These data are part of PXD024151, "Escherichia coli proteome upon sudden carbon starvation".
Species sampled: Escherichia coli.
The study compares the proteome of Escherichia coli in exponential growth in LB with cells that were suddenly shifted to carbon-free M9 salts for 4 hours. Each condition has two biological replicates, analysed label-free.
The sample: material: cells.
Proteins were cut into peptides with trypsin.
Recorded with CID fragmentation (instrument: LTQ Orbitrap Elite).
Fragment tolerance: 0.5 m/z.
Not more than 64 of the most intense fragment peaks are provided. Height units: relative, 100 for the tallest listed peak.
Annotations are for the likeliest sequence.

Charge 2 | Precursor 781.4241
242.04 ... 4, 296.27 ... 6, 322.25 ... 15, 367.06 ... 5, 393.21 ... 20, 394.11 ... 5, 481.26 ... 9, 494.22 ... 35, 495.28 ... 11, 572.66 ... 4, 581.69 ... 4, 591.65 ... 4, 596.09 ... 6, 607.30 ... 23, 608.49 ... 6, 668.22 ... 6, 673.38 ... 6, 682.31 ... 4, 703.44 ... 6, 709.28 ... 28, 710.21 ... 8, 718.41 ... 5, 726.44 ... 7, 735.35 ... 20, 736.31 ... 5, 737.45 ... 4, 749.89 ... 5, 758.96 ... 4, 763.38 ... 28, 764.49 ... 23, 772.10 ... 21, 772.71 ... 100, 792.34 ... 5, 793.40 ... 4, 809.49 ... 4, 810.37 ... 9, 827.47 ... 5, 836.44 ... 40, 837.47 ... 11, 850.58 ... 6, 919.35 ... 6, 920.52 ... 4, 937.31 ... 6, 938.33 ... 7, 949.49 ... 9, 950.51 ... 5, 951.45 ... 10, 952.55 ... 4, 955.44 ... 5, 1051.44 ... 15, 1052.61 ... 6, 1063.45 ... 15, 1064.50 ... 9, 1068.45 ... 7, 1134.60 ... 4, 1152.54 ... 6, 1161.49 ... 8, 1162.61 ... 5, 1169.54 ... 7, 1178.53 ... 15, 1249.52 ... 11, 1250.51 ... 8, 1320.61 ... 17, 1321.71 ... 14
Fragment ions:
* 322.25 = y(2)+
* 393.21 = y(3)+
* 494.22 = y(4)+
* 607.30 = y(5)+
* 735.35 = y(6)+
* 836.44 = y(7)+
* 949.49 = y(8)+
* 1063.45 = y(9)+
* 1178.53 = y(10)+
* 1249.52 = y(11)+
* 1320.61 = y(12)+
* 242.04 = b(2)+
* 726.44 = b(7)+
* 827.47 = b(8)+
* 955.44 = b(9)+
* 1068.45 = b(10)+
* 1169.54 = b(11)+
* 718.41 = y(6)-NH3+
* 1161.49 = y(10)-NH3+
* 367.06 = b(4)-NH3+
* 481.26 = b(5)-H2O+
* 596.09 = b(6)-NH3+
* 709.28 = b(7)-NH3+
* 809.49 = b(8)-H2O+
* 810.37 = b(8)-NH3+
* 938.33 = b(9)-NH3+
* 1051.44 = b(10)-NH3+
* 1152.54 = b(11)-NH3+
* 772.71 = precursor-H2O++
* 394.11 = y(3)+ M+1
* 495.28 = y(4)+ M+1
* 608.49 = y(5)+ M+1
* 710.21 = b(7)-NH3+ M+1
* 736.31 = y(6)+ M+1
* 837.47 = y(7)+ M+1
* 950.51 = y(8)+ M+1
* 1052.61 = b(10)-NH3+ M+1
* 1064.50 = y(9)+ M+1
* 1162.61 = y(10)-NH3+ M+1
* 1250.51 = y(11)+ M+1
* 1321.71 = y(12)+ M+1
Shortlist: {"QIAADNLTQLTAFR": 0.99}
Bond coverage: 11 of 13